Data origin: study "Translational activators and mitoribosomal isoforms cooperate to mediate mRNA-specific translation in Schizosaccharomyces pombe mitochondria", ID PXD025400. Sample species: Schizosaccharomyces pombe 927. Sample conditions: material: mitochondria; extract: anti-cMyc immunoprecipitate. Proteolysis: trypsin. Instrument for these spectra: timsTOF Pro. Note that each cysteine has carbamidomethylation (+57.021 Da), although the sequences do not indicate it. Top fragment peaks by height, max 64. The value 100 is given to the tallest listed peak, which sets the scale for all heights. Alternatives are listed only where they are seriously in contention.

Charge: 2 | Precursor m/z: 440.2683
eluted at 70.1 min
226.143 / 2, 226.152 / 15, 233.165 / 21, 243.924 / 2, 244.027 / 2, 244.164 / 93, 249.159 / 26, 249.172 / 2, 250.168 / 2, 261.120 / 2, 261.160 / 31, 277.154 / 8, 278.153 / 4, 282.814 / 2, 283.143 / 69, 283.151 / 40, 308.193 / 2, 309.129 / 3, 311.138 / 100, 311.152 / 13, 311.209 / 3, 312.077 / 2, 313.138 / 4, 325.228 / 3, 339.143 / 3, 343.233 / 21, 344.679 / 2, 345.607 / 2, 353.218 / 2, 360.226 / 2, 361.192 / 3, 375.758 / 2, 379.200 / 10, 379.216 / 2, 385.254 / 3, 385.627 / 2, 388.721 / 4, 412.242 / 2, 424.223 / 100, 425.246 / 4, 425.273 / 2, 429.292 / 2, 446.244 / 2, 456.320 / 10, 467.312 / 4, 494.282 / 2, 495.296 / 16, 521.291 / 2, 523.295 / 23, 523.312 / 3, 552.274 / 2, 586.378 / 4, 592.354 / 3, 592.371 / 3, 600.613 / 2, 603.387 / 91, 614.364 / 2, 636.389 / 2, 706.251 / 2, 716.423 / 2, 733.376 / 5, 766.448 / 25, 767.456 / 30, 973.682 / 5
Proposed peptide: IYFLVPK (confidence 0.99)
Modifications: none
Molecular formula: C46H70N8O9
Mass error: -5.1 ppm
Cleavages seen: 5 of 6
Source protein: Uncharacterized peptidase C18A7.01 (SPBC18A7.01, Q9UUD8)
Organism: Schizosaccharomyces pombe
Order taken from the database: P6-K7
Assignments: 244.164 (y2) | 343.233 (y3) | 456.320 (y4) | 603.387 (y5) | 766.448 (y6) | 277.154 (b2) | 424.223 (b3) | 249.159 (a2) | 233.165 (int(FL-CO)) | 261.160 (int(FL)) | 283.143 (int(YF-CO)) | 311.138 (int(YF)) | 360.226 (int(FLV)) | 523.295 (int(YFLV))